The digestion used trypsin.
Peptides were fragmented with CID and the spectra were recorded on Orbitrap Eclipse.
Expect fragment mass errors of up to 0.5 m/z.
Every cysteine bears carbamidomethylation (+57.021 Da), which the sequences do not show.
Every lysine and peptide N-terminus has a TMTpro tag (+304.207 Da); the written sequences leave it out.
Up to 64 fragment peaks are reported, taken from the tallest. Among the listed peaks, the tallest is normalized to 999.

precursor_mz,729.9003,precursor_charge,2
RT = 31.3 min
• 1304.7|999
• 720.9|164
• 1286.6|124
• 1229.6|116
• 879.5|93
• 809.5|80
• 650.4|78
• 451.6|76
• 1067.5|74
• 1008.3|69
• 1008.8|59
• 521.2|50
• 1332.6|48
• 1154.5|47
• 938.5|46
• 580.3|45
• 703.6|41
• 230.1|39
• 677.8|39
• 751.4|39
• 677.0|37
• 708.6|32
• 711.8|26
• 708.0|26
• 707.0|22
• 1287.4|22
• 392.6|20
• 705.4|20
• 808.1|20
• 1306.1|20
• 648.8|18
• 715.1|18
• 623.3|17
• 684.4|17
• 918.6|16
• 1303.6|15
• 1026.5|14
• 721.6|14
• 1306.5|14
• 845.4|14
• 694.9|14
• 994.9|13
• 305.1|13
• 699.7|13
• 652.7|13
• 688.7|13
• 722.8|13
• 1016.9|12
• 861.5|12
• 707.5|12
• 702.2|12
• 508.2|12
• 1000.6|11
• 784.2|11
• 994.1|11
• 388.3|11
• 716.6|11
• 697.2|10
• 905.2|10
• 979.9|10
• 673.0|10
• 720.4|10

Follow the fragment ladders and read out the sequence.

The precursor at m/z 729.9003, charge 2+, has a neutral mass of 1457.786 Da.

y ions read from the C-terminal end; the starting point is water plus a proton (19.018):
y1 451.6: +432.6 = K(+304.21)
y2 580.3: +128.7 = E
y3 708.6: +128.3 = Q
y4 809.5: +100.9 = T
y5 938.5: +129.0 = E
y6 1067.5: +129.0 = E
From the end of the y ladder to the whole peptide (MH+): 391.3 = S with the terminal +304.21

Starting from a proton (1.007), the b series reads from the N-terminus:
b2 521.2: +520.2 = maybe D + T, or E + S, after taking off the terminal +304.21; order not shown
b3 650.4: +129.2 = E
b4 751.4: +101.0 = T
b5 879.5: +128.1 = Q
b6 1008.3: +128.8 = E
From the last b ion up to MH+ less water: 432.5 = K(+304.21)

Match: SEETQEK, calculated mass 1457.786 Da.

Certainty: very high
Assignments:
451.6	y1
521.2	b2
580.3	y2
650.4	b3
708.6	y3
720.9	parent-H2O++
751.4	b4
809.5	y4
879.5	b5
938.5	y5
1008.3	b6
1067.5	y6